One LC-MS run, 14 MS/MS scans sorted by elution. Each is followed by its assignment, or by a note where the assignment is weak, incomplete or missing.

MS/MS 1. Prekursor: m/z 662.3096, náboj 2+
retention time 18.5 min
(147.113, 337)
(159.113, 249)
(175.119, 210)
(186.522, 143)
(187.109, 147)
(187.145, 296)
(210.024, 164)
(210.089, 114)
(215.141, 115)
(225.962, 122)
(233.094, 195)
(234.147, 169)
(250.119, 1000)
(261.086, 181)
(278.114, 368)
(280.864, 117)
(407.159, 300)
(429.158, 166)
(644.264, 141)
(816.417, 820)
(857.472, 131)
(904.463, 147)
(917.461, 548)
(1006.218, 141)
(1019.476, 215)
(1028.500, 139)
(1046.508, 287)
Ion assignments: y1 147.11, y7 816.42, y8 917.46, y9 1046.51, b2 278.11, b3 407.16, y9-H2O 1028.50, b2-NH3 261.09, a2 250.12
Best hit: NYETPSDEIQK
Est. probability: 85%
Next best: none of these (15%)

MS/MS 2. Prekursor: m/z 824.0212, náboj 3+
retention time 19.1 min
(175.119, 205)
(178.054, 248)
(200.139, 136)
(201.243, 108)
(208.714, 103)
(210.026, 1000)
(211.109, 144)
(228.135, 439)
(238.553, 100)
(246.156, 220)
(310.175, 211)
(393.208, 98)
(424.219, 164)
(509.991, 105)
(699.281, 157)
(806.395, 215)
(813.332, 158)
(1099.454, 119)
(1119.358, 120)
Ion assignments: y2 310.18, y3 424.22, y5 699.28, y6 813.33, b2 228.14, b2-NH3 211.11, a2 200.14
Best hit: ININSNHFSNSSNNNNC(cam)DNYK
Est. probability: 90%

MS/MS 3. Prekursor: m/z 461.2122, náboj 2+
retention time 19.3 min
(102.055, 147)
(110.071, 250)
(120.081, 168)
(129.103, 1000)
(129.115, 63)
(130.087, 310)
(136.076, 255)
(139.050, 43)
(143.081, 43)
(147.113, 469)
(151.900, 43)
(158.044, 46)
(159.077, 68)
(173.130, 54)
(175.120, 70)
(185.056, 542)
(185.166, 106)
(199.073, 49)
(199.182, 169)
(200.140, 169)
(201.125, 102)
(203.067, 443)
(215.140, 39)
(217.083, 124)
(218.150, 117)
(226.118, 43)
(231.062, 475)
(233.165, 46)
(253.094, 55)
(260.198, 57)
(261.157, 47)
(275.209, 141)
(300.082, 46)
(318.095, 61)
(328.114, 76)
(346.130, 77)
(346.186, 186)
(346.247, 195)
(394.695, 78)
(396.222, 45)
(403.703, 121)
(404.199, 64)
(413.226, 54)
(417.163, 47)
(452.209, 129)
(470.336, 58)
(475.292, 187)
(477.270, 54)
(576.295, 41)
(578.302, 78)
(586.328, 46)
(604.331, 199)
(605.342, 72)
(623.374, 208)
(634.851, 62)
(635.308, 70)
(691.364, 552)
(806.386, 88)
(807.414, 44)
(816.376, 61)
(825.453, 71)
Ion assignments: y1 147.11, y2 218.15, y4 475.29, y6 691.36, y6++ 346.19, y7 806.39, y7++ 403.70, b2 231.06, y1-H2O 129.10, y1-NH3 130.09, y2-H2O 200.14, y2-NH3 201.13, y7-H2O++ 394.70, a2 203.07, precursor-H2O++ 452.21, immonium E 102.06
Best hit: DDESKEAK
Est. probability: 40%
Next best: DDSEKEAK (35%); none of these (25%)
The order of two neighbouring residues is in doubt.

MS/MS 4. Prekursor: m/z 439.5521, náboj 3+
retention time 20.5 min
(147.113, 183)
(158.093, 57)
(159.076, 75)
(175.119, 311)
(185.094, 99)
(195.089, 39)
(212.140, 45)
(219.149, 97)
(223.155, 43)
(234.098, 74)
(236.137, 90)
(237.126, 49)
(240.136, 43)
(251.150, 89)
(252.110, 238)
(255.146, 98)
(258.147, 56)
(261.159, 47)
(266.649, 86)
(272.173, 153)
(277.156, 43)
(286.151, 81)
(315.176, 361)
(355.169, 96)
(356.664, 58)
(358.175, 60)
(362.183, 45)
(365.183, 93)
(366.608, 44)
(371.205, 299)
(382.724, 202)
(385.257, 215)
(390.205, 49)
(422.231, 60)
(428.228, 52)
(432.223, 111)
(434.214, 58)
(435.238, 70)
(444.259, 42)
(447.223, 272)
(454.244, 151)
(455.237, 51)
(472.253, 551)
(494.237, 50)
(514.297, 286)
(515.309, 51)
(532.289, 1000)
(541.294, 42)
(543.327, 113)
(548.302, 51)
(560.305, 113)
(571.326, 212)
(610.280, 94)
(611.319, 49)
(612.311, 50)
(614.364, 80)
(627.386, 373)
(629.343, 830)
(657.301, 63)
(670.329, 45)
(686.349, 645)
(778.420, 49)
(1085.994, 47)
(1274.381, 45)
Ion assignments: y1 175.12, y2 272.17, y4 444.26, y5++ 258.15, y6 629.34, y6++ 315.18, y8++ 428.23, y1-NH3 158.09, y2-NH3 255.15, y6-H2O 611.32, y6-NH3 612.31, int. NATA 358.18
Best hit: AWGFPENATAPR
Est. probability: 85%
Next best: none of these (15%)
Further peaks fit a co-eluting peptide: RVDTVDPPYPR, 3+, precursor 438.90. Ions: b3 371.21, y3 435.24, b4 472.25, y4 532.29, b5 571.33, b6 686.35

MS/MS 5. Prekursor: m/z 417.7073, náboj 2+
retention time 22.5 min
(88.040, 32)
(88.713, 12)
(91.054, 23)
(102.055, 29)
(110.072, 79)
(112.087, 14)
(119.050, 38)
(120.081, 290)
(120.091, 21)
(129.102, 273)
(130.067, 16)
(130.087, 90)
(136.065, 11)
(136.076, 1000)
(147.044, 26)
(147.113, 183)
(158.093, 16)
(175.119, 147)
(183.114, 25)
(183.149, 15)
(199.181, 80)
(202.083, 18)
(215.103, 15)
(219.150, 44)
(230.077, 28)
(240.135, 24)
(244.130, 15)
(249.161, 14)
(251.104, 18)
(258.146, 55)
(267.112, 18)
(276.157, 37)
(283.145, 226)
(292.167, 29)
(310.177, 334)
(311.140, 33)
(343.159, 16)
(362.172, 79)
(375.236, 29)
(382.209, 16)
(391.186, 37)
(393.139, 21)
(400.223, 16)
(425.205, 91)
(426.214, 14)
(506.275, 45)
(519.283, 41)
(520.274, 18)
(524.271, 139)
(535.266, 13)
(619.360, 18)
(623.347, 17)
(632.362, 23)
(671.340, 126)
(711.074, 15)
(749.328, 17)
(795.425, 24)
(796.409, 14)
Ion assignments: no ion series assigned
Best hit: unassigned

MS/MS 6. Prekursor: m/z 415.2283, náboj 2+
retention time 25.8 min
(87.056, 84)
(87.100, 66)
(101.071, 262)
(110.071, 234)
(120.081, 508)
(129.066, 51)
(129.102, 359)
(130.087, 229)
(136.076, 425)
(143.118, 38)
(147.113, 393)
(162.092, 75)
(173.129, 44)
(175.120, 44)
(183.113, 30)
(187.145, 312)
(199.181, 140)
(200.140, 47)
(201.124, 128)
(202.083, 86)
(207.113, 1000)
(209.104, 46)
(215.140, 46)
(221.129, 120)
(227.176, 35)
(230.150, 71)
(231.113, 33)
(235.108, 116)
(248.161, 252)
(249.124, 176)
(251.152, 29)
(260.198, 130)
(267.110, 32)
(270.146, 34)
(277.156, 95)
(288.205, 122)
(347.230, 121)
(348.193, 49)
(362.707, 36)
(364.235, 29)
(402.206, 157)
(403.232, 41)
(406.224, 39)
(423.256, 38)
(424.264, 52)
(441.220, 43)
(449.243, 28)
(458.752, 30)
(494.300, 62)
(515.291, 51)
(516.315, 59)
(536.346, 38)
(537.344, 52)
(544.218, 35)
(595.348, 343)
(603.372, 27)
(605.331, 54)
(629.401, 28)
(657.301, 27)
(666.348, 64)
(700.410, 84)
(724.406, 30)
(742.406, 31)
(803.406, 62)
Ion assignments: y1 147.11, y4 494.30, y5 595.35, y6 742.41, b2 235.11, y1-H2O 129.10, y1-NH3 130.09, y2-NH3 277.16, y6-H2O 724.41, y6-H2O++ 362.71, a2 207.11, precursor-H2O++ 406.22, int. SLF 348.19, int. FTSL 449.24, immonium F 120.08
Best hit: SFTSLFK
Est. probability: 60%
Next best: none of these (40%)

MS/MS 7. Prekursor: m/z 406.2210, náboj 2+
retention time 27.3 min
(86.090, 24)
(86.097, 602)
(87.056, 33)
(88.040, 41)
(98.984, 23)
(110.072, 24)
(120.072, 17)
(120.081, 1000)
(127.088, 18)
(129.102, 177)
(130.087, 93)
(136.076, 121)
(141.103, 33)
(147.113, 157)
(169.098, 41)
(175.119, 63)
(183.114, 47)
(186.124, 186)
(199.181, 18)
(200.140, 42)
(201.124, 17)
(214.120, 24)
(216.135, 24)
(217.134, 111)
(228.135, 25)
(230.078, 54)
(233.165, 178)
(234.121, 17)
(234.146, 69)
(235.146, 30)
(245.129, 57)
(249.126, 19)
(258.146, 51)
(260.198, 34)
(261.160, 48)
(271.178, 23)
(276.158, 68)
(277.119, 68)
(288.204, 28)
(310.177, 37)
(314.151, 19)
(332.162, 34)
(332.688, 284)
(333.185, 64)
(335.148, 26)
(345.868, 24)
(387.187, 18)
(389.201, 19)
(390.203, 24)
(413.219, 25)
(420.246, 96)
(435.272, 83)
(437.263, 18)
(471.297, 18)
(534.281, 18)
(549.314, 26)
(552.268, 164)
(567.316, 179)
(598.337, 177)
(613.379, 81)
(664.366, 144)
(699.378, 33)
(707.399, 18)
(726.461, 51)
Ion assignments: y1 147.11, y2 234.15, y4 420.25, y5 567.32, y6 664.37, y6++ 332.69, b2 245.13, y1-H2O 129.10, y1-NH3 130.09, y2-H2O 216.14, a2 217.13, int. PFS-H2O 314.15, int. PFS 332.16, immonium F 120.08
Best hit: FPFSVSK
Est. probability: 85%
Next best: none of these (15%)

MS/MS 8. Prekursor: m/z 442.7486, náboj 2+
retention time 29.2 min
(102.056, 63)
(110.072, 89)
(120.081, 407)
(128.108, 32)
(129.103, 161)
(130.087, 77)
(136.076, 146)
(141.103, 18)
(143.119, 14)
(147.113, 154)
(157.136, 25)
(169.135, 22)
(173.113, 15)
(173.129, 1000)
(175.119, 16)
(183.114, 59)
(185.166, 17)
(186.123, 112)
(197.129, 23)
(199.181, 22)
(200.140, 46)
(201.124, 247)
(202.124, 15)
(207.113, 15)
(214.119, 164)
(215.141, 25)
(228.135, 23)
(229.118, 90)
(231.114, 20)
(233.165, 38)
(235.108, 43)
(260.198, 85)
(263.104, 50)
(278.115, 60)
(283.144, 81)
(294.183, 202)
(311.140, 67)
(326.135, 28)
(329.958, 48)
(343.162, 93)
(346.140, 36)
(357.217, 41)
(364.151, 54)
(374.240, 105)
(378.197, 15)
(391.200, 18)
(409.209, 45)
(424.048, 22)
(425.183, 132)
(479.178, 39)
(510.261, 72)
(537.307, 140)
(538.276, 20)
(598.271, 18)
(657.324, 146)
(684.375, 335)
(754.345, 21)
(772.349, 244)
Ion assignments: no ion series assigned
Best hit: no confident match

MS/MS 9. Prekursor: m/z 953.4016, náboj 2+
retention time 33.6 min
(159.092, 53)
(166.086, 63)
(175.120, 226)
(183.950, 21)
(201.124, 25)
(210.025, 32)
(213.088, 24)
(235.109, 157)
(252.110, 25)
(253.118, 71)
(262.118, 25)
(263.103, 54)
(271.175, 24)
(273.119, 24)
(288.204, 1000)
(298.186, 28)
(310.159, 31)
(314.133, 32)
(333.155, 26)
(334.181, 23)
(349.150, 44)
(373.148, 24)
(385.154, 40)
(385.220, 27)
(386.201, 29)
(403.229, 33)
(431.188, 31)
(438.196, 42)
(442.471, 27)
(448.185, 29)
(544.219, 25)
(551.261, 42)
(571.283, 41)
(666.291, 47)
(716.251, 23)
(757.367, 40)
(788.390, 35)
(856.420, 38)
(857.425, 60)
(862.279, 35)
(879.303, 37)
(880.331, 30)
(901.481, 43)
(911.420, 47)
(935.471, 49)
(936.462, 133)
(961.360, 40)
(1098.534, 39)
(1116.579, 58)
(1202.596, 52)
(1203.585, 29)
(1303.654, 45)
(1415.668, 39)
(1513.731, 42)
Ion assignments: no ion series assigned
Best hit: none found

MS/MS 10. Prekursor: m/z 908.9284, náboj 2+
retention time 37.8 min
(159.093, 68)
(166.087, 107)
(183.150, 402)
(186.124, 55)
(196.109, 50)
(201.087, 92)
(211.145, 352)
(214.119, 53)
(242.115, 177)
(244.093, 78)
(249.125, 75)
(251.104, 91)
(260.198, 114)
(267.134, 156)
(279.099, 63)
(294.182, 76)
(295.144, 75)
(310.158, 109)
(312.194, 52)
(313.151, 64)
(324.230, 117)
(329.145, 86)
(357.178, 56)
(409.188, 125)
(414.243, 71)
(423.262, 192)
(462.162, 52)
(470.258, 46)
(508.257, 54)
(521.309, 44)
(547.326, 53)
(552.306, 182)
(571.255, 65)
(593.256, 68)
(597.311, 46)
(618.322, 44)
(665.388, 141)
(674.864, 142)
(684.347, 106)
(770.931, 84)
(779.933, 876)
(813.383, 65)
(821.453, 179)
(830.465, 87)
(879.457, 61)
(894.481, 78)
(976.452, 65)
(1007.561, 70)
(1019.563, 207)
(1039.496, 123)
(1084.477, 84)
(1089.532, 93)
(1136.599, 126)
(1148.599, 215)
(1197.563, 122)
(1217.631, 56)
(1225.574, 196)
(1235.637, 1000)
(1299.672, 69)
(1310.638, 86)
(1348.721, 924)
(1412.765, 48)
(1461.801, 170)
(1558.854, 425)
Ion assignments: no ion series assigned
Best hit: unassigned

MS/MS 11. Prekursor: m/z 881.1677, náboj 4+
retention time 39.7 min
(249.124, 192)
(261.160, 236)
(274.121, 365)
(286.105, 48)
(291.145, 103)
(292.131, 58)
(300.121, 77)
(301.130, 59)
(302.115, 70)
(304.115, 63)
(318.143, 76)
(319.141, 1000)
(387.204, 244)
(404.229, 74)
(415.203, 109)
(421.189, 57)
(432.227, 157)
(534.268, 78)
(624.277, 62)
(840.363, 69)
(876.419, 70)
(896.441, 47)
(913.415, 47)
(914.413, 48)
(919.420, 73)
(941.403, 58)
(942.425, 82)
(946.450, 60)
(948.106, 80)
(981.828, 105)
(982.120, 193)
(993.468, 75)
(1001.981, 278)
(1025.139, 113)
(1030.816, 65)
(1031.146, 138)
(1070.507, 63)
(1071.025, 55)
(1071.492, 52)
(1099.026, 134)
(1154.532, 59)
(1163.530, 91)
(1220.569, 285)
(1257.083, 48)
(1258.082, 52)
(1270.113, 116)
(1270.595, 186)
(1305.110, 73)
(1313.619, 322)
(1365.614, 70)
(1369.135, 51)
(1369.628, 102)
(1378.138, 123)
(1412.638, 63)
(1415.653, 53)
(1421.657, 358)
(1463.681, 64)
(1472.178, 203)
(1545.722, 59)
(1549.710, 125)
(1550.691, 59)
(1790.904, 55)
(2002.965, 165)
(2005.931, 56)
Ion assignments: no ion series assigned
Best hit: not identified

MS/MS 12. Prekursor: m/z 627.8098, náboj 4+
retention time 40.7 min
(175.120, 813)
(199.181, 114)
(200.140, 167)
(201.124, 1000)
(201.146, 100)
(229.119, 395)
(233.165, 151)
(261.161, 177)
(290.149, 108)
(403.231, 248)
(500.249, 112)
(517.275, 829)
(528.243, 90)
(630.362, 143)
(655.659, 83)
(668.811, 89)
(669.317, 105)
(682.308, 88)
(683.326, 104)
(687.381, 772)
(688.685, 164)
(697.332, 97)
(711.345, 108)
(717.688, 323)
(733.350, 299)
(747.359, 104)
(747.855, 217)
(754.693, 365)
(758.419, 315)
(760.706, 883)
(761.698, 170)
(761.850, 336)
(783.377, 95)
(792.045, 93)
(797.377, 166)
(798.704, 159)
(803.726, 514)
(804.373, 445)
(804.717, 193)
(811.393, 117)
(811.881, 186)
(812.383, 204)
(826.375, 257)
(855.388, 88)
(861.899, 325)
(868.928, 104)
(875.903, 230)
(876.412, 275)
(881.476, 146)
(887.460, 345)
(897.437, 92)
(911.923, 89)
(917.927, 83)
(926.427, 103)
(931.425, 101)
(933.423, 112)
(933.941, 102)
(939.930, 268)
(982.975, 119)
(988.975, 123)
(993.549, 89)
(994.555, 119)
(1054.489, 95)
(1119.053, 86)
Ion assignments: no ion series assigned
Best hit: no confident match

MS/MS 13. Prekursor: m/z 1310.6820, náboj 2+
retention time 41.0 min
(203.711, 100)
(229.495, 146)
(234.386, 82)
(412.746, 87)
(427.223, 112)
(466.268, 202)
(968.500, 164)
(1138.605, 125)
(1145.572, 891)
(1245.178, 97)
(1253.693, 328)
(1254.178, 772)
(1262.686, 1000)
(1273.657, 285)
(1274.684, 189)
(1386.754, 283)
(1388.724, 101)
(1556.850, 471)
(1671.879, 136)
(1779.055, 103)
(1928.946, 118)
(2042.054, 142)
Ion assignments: no ion series assigned
Best hit: no confident match

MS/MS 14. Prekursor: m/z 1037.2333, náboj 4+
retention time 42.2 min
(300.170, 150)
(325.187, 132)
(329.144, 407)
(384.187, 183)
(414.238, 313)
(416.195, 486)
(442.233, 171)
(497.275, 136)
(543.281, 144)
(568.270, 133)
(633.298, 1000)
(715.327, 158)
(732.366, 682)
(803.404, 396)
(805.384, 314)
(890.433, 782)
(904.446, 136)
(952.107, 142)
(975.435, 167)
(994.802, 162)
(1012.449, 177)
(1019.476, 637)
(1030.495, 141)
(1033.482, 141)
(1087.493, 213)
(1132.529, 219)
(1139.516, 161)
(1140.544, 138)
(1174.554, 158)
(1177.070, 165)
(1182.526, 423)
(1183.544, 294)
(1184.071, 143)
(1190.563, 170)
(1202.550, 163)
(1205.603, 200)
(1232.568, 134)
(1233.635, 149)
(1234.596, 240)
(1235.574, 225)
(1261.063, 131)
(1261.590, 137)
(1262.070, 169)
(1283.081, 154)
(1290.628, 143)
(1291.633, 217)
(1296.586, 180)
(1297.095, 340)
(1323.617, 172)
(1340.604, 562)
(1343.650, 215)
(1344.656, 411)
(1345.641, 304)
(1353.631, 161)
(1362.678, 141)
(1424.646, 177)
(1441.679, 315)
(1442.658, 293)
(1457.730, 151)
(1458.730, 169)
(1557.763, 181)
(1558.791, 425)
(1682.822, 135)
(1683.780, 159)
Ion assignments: no ion series assigned
Best hit: not identified

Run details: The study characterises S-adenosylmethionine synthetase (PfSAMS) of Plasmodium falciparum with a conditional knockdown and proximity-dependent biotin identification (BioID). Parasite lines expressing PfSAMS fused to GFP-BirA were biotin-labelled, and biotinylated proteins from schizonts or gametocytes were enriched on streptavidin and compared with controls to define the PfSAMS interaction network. Recorded for this sample: organism: Plasmodium falciparum; strain: NF54; extract: streptavidin pull-down of biotinylated proteins; method: nanoLC-MS/MS Orbitrap Exploris 480 DDA positive mode. Proteolytic enzyme: trypsin. Fragmented using HCD.